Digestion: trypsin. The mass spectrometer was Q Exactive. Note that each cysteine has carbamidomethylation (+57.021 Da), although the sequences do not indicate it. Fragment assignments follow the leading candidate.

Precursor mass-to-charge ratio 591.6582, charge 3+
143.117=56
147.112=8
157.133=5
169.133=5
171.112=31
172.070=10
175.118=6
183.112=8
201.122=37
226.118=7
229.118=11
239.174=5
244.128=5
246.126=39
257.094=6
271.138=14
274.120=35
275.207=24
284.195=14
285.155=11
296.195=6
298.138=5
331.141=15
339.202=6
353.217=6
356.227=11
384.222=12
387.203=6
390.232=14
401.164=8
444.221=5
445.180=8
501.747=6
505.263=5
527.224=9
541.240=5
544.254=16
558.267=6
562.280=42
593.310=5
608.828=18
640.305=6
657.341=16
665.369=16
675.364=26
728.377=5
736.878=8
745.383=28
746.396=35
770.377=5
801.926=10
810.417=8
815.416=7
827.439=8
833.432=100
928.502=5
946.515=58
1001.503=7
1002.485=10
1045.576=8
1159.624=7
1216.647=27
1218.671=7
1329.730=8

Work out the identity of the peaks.
147.112 [y1 +K]; 275.207 [y2 +K]; 390.232 [y3 +D]; 505.263 [y4 +D]; 562.280 [y5 +G]; 675.364 [y6 +L]; 746.396 [y7 +A]; 833.432 [y8 +S]; 946.515 [y9 +I]; 1045.576 [y10 +V]; 1159.624 [y11 +N]; 1216.647 [y12 +G]; 608.828 [y12^2+]; 1329.730 [y13 +L]; 665.369 [y13^2+]; 745.383 [y14^2+ +C]; 801.926 [y15^2+ +L]; 171.112 [b2 +GL]; 284.195 [b3 +L]; 444.221 [b4 +C]; 728.377 [b7 +LGN]; 827.439 [b8 +V]; 244.128 [y4-18^2+]; 815.416 [y8-18]; 928.502 [y9-18]; 736.878 [y14-17^2+]; 810.417 [b8-17]; 143.117 [a2]; 172.070 [internal GN]; 183.112 [internal IS-18]; 201.122 [internal IS]; 246.126 [internal LC-28]; 271.138 [internal GNV]; 274.120 [internal LC]; 285.155 [internal LGN]; 331.141 [internal CLG]; 384.222 [internal LGNV]; 387.203 [internal LLC]; 401.164 [internal LGDD]

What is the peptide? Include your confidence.
GLLCLGNVISALGDDKK
How sure: near certain

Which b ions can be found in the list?
b2, b3, b4, b7 and b8.

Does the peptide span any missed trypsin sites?
The enzyme failed to cut after K16, giving a count of 1.